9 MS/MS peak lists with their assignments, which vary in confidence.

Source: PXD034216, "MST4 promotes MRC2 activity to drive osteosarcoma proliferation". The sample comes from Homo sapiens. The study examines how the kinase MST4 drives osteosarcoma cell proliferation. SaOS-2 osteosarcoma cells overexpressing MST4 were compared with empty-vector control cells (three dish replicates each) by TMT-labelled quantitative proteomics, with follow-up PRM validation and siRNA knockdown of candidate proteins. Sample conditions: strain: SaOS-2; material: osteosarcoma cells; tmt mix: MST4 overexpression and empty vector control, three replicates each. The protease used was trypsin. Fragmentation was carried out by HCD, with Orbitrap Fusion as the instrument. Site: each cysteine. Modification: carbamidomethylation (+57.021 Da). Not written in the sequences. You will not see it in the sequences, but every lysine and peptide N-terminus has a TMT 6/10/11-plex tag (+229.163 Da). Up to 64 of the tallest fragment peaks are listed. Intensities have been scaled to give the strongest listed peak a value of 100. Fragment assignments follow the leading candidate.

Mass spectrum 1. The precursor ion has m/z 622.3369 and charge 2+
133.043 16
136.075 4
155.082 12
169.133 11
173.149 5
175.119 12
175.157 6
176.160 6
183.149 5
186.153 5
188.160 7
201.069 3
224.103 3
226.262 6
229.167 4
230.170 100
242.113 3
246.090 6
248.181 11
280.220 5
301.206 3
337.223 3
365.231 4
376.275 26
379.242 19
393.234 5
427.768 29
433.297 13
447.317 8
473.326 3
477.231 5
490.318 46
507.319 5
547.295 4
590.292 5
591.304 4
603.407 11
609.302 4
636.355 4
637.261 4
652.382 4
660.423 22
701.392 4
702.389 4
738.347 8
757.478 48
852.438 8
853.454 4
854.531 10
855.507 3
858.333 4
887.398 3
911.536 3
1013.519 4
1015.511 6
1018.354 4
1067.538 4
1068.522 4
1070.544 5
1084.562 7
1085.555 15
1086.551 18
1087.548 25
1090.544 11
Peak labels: no assignments
Putative peptide: unidentified

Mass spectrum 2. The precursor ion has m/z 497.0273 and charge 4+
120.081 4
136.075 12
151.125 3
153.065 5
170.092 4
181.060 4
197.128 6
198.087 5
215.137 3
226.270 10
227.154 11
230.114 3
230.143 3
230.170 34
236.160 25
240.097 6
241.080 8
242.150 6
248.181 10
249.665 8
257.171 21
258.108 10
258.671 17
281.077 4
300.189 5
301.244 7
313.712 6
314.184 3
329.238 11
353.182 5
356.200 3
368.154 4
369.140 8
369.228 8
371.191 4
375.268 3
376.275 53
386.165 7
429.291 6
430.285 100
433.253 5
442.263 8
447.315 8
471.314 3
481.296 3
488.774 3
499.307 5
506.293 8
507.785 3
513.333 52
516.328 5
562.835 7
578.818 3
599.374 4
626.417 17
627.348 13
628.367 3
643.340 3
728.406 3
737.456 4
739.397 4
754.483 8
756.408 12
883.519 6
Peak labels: no assignments
Putative peptide: unidentified

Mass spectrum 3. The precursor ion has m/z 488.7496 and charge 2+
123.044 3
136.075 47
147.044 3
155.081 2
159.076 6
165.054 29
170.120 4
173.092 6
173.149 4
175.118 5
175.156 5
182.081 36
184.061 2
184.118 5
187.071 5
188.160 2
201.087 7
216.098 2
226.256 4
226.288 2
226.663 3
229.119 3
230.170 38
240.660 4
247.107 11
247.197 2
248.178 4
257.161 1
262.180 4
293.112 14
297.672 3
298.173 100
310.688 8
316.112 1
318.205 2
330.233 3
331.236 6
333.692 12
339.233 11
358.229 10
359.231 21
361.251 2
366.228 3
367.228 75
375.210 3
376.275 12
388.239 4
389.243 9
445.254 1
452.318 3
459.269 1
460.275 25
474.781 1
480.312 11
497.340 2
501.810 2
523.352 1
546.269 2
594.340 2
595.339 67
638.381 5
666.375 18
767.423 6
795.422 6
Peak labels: no assignments
Putative peptide: none found

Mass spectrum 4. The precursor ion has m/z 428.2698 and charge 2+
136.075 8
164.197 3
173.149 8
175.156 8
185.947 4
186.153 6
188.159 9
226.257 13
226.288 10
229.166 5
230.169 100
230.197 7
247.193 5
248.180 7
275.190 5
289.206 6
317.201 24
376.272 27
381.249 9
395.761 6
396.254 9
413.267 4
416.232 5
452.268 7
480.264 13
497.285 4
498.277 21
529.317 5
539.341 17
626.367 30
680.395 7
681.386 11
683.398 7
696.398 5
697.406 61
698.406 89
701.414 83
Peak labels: no assignments
Putative peptide: not identified

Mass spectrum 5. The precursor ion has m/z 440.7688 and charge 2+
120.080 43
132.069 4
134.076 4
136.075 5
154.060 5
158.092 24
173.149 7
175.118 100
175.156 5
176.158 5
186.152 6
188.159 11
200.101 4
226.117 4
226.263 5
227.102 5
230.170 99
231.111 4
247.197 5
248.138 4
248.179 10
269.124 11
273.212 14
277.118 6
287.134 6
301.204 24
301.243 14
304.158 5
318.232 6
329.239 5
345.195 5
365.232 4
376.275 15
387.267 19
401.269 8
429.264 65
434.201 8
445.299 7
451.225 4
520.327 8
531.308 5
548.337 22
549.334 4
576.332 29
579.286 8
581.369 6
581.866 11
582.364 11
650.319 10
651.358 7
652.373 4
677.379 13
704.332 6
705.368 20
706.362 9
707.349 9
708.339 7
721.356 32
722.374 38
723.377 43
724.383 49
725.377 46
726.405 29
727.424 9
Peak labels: no assignments
Putative peptide: not identified

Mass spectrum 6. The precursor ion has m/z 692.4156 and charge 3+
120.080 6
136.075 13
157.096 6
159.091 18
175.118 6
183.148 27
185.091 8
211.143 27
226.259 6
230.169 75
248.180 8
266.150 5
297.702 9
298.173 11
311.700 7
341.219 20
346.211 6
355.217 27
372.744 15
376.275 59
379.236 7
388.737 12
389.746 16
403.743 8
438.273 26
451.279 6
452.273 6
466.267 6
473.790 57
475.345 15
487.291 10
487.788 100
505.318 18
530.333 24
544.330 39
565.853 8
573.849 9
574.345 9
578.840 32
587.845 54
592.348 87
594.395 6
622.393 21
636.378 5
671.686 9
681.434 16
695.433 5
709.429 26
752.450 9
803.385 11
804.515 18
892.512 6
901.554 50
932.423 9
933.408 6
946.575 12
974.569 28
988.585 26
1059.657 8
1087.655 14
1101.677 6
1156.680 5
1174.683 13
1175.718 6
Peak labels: no assignments
Putative peptide: none found

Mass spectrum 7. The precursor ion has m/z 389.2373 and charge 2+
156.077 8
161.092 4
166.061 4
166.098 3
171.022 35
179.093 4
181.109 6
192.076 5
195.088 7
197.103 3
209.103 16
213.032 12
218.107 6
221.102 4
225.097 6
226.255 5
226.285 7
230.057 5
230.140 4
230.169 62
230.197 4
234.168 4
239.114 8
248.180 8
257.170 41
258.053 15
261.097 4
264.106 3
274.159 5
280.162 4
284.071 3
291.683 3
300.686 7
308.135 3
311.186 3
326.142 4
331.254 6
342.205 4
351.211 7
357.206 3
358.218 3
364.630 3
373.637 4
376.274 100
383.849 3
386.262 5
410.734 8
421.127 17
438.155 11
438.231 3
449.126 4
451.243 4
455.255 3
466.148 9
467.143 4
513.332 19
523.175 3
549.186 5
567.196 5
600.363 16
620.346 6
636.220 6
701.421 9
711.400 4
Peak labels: no assignments
Putative peptide: no peptide assigned

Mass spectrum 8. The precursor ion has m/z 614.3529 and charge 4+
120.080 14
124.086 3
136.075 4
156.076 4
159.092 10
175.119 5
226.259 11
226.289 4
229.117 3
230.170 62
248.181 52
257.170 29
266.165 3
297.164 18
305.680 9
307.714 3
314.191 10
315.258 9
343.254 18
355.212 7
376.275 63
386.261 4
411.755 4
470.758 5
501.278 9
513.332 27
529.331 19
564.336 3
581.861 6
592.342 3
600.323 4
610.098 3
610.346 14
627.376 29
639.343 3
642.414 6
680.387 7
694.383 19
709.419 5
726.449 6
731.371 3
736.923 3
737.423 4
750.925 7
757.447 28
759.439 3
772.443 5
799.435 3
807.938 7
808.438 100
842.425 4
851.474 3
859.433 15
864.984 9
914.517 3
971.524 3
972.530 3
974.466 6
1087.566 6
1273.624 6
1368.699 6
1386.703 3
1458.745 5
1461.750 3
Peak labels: no assignments
Putative peptide: unknown

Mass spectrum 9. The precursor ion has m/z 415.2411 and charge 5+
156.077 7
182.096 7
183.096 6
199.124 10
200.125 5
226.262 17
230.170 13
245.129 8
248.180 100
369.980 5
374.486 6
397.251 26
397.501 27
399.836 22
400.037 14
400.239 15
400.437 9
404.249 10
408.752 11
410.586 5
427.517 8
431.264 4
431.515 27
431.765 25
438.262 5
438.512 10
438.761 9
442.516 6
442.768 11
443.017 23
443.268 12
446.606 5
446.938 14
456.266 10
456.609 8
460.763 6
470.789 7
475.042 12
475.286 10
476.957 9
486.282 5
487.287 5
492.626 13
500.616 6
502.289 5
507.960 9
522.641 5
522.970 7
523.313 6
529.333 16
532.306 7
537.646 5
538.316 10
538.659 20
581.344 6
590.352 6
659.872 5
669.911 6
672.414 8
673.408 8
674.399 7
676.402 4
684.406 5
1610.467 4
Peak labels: no assignments
Putative peptide: no confident match